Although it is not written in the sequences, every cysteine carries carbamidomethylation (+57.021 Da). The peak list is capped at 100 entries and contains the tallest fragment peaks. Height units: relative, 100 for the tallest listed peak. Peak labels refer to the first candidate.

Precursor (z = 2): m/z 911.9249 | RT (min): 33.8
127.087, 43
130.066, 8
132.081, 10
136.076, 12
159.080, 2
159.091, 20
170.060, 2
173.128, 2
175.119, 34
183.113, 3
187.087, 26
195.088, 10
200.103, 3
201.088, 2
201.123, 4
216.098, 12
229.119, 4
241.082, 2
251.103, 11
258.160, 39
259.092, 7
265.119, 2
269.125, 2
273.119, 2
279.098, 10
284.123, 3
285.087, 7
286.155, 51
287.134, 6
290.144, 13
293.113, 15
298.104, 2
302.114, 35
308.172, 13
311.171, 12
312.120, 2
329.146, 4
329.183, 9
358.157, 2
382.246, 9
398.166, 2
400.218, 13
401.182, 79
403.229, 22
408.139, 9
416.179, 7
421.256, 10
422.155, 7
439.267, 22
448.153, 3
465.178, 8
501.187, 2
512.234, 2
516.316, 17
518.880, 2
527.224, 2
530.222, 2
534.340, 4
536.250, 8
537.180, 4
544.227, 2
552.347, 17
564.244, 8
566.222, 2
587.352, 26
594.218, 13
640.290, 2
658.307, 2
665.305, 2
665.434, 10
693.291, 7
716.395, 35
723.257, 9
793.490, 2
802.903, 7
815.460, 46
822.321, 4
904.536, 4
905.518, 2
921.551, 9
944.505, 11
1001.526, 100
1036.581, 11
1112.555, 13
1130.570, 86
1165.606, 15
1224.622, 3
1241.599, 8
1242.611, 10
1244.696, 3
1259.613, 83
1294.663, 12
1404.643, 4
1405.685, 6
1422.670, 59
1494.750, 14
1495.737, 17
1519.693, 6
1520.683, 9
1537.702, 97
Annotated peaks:
  175.119 y1
  290.144 y2
  403.229 y3
  516.316 y4
  587.352 y5
  716.395 y6
  815.460 y7
  944.505 y8
  1001.526 y9
  1130.570 y10
  1259.613 y11
  1422.670 y12
  1537.702 y13
  286.155 b2
  401.182 b3
  564.244 b4
  693.291 b5
  273.119 y2-NH3
  1112.555 y10-H2O
  1241.599 y11-H2O
  1519.693 y13-H2O
  1520.683 y13-NH3
  258.160 a2
  536.250 a4
  201.088 internal EA
  201.123 internal EV-CO
  229.119 internal EV
  241.082 internal EE-H2O
  251.103 internal DY-CO
  259.092 internal EE
  265.119 internal YE-CO
  279.098 internal DY
  293.113 internal YE
  302.114 internal WD
  408.139 internal DYE
  422.155 internal YEE
  465.178 internal WDY
  537.180 internal DYEE
  594.218 internal WDYE
  136.076 Imm-Y
  159.091 Imm-W
  1242.611 y11-H2O isotope
Candidates, best first:
#1 VWDYEEGEVEALLDR, 99%
Modifications: none; Formula: C81H119N19O29; Theoretical neutral mass: 1821.8421 Da; Error: -3.8 ppm; Explained intensity: 71%; Organism: Homo sapiens; Measured neutral mass: 1821.835 Da

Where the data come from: The sample comes from Homo sapiens. Note that fragmentation was by HCD.